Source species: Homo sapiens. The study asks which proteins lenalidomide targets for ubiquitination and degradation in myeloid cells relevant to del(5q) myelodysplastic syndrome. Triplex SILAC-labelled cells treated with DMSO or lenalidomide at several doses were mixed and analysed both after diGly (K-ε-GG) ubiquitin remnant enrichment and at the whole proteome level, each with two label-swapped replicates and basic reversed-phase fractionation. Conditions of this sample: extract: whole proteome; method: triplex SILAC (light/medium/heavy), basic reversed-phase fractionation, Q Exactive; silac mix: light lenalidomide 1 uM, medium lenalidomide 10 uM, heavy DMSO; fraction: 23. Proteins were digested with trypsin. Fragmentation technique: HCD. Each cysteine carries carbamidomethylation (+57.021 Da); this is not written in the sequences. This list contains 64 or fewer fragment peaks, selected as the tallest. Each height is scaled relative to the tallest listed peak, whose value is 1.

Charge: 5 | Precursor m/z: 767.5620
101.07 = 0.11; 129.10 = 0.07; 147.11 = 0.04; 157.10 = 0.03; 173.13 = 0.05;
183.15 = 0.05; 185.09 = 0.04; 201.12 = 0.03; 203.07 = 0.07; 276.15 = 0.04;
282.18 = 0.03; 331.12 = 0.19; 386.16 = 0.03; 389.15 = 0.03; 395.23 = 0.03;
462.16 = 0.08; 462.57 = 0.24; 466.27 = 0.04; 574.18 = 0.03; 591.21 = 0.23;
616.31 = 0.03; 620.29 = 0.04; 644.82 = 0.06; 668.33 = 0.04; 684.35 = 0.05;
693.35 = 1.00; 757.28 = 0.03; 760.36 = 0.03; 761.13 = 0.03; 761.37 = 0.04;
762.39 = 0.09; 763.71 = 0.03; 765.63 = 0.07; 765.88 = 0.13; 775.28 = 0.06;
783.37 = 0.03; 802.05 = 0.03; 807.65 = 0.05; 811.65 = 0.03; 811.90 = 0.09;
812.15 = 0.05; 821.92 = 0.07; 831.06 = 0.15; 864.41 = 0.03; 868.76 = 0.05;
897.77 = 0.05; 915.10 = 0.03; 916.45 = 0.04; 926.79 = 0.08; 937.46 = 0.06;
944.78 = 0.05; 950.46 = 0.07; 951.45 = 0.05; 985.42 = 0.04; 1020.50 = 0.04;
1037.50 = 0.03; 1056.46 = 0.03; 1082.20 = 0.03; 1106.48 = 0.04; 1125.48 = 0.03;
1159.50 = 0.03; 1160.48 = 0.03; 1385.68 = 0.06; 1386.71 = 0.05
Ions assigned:
147.11,y1
276.15,y2
616.31,y12^2
644.82,y13^2
1385.68,y14
693.35,y14^2
462.57,y14^3
821.92,y17^2
763.71,y23^3
802.05,y24^3
831.06,y25^3
868.76,y26^3
897.77,y27^3
926.79,y28^3
950.46,y29^3
1020.50,y31^3
203.07,b2
331.12,b3
462.16,b4
591.21,b5
775.28,b7
985.42,b9
1056.46,b10
1106.48,b34^3
129.10,y1-18
684.35,y14-18^2
574.18,b5-17
757.28,b7-18
1125.48,b11-18
1159.50,b23-18^2
157.10,internal PS-28
173.13,internal SL-28
185.09,internal PS
201.12,internal SL
282.18,internal PLA
386.16,internal PGSGS
389.15,internal QME
395.23,internal PSPL
466.27,internal PSPLA
101.07,immonium Q
Ranked matches:
1. SDQMEPSPLASSLSDTNKDSTGSLPGSGSTHGTSLKEK [secure]
Chemical formula: C156H257N45O65S
Explained intensity: 75%
Backbone bonds with an ion: 19 of 37
Protein match: Nuclear receptor coactivator 2 (NCOA2, Q15596)
Organism: Homo sapiens
Observed mass: 3832.774 Da
Residues the ladder does not order: S1-D2, P6-S7, P8-L9, T16-T21, G22-L24, S27-S34, L35-K36